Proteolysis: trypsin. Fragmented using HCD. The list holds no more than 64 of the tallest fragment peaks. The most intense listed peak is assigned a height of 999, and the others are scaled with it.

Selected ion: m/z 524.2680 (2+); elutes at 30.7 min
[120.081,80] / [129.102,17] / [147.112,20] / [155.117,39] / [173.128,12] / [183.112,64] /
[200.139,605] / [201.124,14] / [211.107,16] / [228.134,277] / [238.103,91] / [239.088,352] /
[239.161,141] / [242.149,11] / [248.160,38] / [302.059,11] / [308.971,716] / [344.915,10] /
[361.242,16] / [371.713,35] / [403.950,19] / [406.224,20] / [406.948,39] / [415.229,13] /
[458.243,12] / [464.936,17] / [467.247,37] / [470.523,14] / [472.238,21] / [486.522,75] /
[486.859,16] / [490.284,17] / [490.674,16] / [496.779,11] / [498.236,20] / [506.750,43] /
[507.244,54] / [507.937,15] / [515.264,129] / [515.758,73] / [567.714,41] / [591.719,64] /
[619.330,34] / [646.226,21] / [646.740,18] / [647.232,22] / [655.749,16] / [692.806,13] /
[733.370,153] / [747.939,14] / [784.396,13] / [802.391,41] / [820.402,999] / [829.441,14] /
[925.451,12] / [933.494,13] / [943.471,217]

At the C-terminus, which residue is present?
Lysine (K).

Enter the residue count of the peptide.
9 residues.

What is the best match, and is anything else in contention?
NLSNEELTK (99%)

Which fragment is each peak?
- 820.40: y7
- 200.14: a2
- 228.13: b2
- 733.37: y6
- 515.26: precursor-H2O²⁺
- 515.76: precursor-NH3²⁺
- 183.11: int LS-H2O
- 802.39: y7-H2O
- 248.16: y2
- 467.25: y8²⁺
- 619.33: y5
- 147.11: y1
- 490.28: y4
- 129.10: y1-H2O
- 211.11: b2-NH3
- 361.24: y3
- 201.12: int LS
- 933.49: y8
- 458.24: y8-H2O²⁺
- 173.13: int LS-CO